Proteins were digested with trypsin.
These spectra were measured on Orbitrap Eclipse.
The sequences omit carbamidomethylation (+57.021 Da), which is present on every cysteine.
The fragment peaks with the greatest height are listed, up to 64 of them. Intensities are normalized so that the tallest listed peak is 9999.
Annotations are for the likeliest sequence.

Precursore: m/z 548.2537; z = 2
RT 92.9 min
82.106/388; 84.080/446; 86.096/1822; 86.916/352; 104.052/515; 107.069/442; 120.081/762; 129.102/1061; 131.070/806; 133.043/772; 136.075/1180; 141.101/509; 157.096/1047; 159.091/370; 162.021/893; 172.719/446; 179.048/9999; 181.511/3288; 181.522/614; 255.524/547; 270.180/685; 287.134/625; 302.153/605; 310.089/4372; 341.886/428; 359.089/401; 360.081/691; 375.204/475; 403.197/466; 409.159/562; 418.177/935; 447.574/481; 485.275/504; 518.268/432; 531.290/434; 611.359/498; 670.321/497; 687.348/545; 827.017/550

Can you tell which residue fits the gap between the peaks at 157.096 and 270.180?
For a gap of 113.084, the match is leucine or isoleucine (L/I), with residue mass 113.084.

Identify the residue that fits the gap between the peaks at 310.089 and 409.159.
The spacing comes out at 99.070. That corresponds to valine (V), residue mass 99.068.

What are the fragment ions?
179.048 is y1 +C; 310.089 is y2 +M; 409.159 is y3 +V; 157.096 is b2 +GV; 270.180 is b3 +L; 485.275 is b5 +SQ; 687.348 is b7 +AM; 670.321 is b7-NH3; 129.102 is a2; 287.134 is internal-SQA; 302.153 is internal-AMV; 418.177 is internal-SQAM; 86.096 is immonium L/I; 104.052 is immonium M; 133.043 is immonium C(cam)

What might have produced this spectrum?
GVLSQAMVMC
Confidence: confident, 99%

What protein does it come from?
Aminoacyl tRNA synthase complex-interacting multifunctional protein 1 (AIMP1, Q12904), residues 220 to 229.

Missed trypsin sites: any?
It has none.

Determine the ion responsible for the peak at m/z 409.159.
m/z: 409.159 | Ion: y3 | Description: the last 3 residues (VMC), charge 1+